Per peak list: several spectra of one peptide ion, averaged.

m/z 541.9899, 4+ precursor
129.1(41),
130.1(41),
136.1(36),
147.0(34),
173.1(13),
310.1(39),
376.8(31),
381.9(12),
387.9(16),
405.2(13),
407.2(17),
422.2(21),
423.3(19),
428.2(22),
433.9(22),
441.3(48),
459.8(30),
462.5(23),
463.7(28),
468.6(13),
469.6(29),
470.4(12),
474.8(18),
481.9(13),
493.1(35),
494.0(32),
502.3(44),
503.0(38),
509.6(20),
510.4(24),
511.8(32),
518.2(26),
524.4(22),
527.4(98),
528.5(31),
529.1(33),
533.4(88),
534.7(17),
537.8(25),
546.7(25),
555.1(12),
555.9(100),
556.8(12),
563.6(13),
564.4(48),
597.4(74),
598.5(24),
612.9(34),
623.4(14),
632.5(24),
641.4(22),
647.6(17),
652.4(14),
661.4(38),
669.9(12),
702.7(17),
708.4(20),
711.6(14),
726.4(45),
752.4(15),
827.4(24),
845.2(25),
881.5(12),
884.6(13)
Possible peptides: {"HAREEEEGDGNGGTESSLYK": "99%"}
Chemical formula: C87H133N27O38 | Explained intensity: 44%
Peak identities: 129.1: y1-H2O; 136.1: Y immonium; 147.0: y1; 310.1: y2; 376.8: b6 2+; 405.2: y3-H2O; 441.3: b7 2+; 469.6: b8 2+; 510.4: y4; 527.4: b9 2+; 555.9: b10 2+; 597.4: y5; 598.5: y5 M+1; 612.9: b11 2+; 623.4: b5; 641.4: b12 2+; 669.9: b13 2+; 708.4: y6-H2O; 726.4: y6; 752.4: b6; 827.4: y7; 881.5: b7; 884.6: y8

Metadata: The sample was prepared from Zea mays. The technique used to fragment the peptides was HCD. Fragment masses are of low resolution, good to about 0.5 m/z.